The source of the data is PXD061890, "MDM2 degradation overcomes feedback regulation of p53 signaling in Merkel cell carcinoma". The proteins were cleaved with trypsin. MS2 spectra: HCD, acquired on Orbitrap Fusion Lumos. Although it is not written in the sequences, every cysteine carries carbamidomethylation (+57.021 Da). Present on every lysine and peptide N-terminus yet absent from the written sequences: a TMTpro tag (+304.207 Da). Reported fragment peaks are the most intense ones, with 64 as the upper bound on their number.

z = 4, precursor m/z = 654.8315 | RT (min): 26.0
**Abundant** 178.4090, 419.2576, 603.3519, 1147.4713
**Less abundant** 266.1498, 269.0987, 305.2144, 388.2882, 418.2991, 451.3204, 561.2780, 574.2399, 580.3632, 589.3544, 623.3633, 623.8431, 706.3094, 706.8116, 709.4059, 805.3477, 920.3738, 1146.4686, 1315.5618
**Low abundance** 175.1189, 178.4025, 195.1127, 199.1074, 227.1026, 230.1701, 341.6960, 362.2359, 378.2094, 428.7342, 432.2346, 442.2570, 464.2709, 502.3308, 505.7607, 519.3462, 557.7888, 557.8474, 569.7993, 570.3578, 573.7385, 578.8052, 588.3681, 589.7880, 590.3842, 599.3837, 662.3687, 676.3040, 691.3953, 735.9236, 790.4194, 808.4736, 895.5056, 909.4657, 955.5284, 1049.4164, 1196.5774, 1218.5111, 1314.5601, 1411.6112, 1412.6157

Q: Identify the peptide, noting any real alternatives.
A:
* GGPPCKPPAPEDEDEAWR	high, 99%

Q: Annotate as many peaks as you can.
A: 175.1189 (y1+) | 432.2346 (y3+) | 561.2780 (y4+) | 676.3040 (y5+) | 805.3477 (y6+) | 920.3738 (y7+) | 1049.4164 (y8+) | 1146.4686 (y9+) | 573.7385 (y9++) | 1314.5601 (y11+) | 1411.6112 (y12+) | 706.3094 (y12++) | 362.2359 (b1+) | 419.2576 (b2+) | 603.3519 (b6++) | 735.9236 (b9++) | 691.3953 (b8-H2O++) | 266.1498 (int PPA) | 305.2144 (whole tag) | 706.8116 (y12++ 13C) | 1147.4713 (y9+ 13C) | 1412.6157 (y12+ 13C)

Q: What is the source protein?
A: Protein PRRC2A (PRRC2A, P48634), residues 433 to 450.